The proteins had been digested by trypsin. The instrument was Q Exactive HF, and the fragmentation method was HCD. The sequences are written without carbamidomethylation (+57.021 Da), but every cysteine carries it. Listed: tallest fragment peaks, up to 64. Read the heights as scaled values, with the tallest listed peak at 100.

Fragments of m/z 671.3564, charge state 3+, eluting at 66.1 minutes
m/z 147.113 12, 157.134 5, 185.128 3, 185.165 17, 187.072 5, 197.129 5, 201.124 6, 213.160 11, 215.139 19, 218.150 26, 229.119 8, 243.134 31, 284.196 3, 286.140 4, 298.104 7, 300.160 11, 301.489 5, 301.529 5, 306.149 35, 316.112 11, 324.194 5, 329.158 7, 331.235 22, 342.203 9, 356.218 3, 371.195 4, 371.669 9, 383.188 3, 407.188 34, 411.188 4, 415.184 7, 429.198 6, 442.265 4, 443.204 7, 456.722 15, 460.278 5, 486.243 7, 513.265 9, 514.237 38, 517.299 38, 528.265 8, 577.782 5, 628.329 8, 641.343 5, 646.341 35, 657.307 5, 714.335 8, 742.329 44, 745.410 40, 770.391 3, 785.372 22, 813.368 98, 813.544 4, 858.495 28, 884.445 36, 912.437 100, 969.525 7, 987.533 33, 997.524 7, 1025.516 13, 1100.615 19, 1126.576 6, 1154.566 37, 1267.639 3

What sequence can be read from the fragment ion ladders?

With a charge of 3+, the precursor at m/z 671.3564 amounts to 2011.047 Da as a neutral molecule.

y series, reading in from the C-terminus, initial value water plus a proton (19.018):
y1 147.113: +128.095 = K
y2 218.150: +71.037 = A
y3 331.235: +113.085 = L/I
y4 460.278: +129.043 = E
y5 517.299: +57.021 = G
y6 646.341: +129.042 = E
y7 745.410: +99.069 = V
y8 858.495: +113.085 = L/I
y9 987.533: +129.038 = E
y10 1100.615: +113.082 = L/I
Mass difference, last y ion to MH+: 911.44 = a gap (residues unknown)

b ladder, read from the N-terminal end, beginning with a proton (1.007):
b 329.158: +328.151 = a gap (residues unknown)
b 443.204: +114.046 = N
b 514.237: +71.033 = A
b 742.329: +228.092 = tentatively D + L/I, or E + V, or M + P, or N + N, order unknown
b 813.368: +71.039 = A
b 912.437: +99.069 = V
b 1025.516: +113.079 = L/I
b 1154.566: +129.050 = E
b 1267.639: +113.073 = L/I

From these steps alone: [328.151 Da]NA[228.092 Da]AVLELVEGELAK. Any L could be I.

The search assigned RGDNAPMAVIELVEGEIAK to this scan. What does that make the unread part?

The gap of 328.151 is RGD, calculated 328.150.
The gap of 228.092 is PM, calculated 228.093.
The whole peptide comes to 2011.041 Da, against 2011.047 measured.

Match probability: 99%
Fragment matches: [(147.113, "y1"), (157.134, "internal-IA-28"), (185.128, "internal-IA"), (185.165, "internal-VI-28"), (187.072, "internal-EG"), (201.124, "y2-17"), (213.160, "internal-VI"), (215.139, "internal-IE-28"), (218.150, "y2"), (229.119, "internal-VE"), (243.134, "internal-IE"), (284.196, "internal-AVI"), (286.140, "internal-VEG"), (298.104, "internal-EGE-18"), (306.149, "b6^2+"), (316.112, "internal-EGE"), (324.194, "internal-VIE-18"), (329.158, "b3"), (331.235, "y3"), (342.203, "internal-VIE"), (356.218, "internal-IEL"), (371.195, "internal-GEIA"), (371.669, "b7^2+"), (407.188, "b8^2+"), (415.184, "internal-VEGE"), (429.198, "internal-EGEI"), (442.265, "y4-18"), (443.204, "b4"), (456.722, "b9^2+"), (460.278, "y4"), (486.243, "a5"), (513.265, "b10^2+"), (514.237, "b5"), (517.299, "y5"), (577.782, "b11^2+"), (628.329, "y6-18"), (646.341, "y6"), (714.335, "a7"), (742.329, "b7"), (745.410, "y7"), (785.372, "a8"), (813.368, "b8"), (858.495, "y8"), (884.445, "a9"), (912.437, "b9"), (969.525, "y9-18"), (987.533, "y9"), (997.524, "a10"), (1025.516, "b10"), (1100.615, "y10"), (1126.576, "a11"), (1154.566, "b11"), (1267.639, "b12")]